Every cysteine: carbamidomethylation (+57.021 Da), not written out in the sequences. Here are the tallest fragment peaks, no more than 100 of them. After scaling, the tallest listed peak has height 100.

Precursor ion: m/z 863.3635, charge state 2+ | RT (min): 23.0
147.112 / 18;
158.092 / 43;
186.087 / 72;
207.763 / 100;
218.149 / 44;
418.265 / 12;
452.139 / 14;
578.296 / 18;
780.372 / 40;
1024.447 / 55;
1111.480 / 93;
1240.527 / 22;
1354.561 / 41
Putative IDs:
#1 NAGENESCGTQCTVAK | 99%
Modifications: only the fixed ones
Formula: C65H108N22O29S2
Calculated mass: 1724.7094 Da
Intensity explained: 73%
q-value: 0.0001
Protein: Penicillin binding protein (RAM_47625, A0A9R0PB82)
Organism: Amycolatopsis mediterranei
Observed mass: 1724.712 Da
Fragment annotation:
- y1, 147.112
- a2, 158.092
- b2, 186.087
- y2, 218.149
- y4, 418.265
- y5, 578.296
- y9, 1024.447
- y10, 1111.480
- y11, 1240.527
- y12, 1354.561

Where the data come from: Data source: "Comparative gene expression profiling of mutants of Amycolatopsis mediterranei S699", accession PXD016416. Sample from Amycolatopsis mediterranei S699. Cells lysed in SDS/DTT buffer with heat-freeze cycles and bead beating, acetone/TCA precipitation, trypsin digestion (in-solution or in-gel), nanoLC C18 reversed-phase with data-dependent MS/MS on an Orbitrap. Protein digestion was performed with trypsin. For these measurements the instrument was Q Exactive.